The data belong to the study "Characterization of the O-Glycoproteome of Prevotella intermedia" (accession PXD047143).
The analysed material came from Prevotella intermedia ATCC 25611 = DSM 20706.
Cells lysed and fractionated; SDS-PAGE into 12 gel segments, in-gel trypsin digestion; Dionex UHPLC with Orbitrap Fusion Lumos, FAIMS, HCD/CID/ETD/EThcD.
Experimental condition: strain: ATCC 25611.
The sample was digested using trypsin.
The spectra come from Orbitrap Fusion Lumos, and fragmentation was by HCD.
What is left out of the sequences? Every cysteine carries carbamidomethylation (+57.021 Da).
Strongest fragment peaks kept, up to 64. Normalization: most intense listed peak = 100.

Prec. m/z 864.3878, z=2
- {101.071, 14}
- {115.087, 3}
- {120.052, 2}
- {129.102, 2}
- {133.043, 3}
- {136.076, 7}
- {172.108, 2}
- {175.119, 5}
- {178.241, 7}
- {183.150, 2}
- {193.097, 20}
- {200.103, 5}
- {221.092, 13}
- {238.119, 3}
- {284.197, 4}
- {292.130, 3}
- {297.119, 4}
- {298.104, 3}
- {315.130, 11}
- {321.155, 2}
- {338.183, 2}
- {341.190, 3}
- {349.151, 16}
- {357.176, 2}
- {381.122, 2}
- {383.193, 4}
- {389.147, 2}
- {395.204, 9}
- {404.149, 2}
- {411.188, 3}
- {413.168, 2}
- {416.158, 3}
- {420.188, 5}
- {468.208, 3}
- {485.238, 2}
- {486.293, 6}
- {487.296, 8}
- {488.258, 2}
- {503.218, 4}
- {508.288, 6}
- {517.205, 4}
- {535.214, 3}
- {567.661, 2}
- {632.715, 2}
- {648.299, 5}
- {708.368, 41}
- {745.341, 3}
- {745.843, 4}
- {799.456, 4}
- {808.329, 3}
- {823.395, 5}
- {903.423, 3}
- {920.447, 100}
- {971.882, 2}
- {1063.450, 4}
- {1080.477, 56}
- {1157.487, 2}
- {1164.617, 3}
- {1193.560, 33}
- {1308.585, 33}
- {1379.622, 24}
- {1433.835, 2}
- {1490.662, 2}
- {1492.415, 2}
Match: GYQADLCPDGE[+14.0157]IGYR
Confidence in the match: 90%
Mods: methylation on E11
Elemental formula: C74H110N20O26S
Mass error: -0.6 ppm
Explained intensity: 83%
Backbone bonds with an ion: 12 of 14
Precursor neutral mass: 1726.761 Da
Residues whose order the peaks leave open: G1-Y2, G10-E11
Ion assignments:
101.071 imm(Q)
133.043 imm(C(cam))
136.076 imm(Y)
172.108 int QA-CO
175.119 y1
193.097 a2
200.103 int QA
221.092 b2
292.130 int YQ
315.130 int QAD
321.155 a3
338.183 y2
349.151 b3
389.147 int DLC
395.204 y3
413.168 int PDGE[+14.0157]
420.188 b4
508.288 y4
517.205 b5-H2O
535.214 b5
648.299 b6
708.368 y6
745.341 y13-H2O^2
745.843 y13-H2O^2 iso1
808.329 b7
823.395 y7
903.423 y8-NH3
920.447 y8
1063.450 y9-NH3
1080.477 y9
1193.560 y10
1308.585 y11
1379.622 y12
1490.662 y13-NH3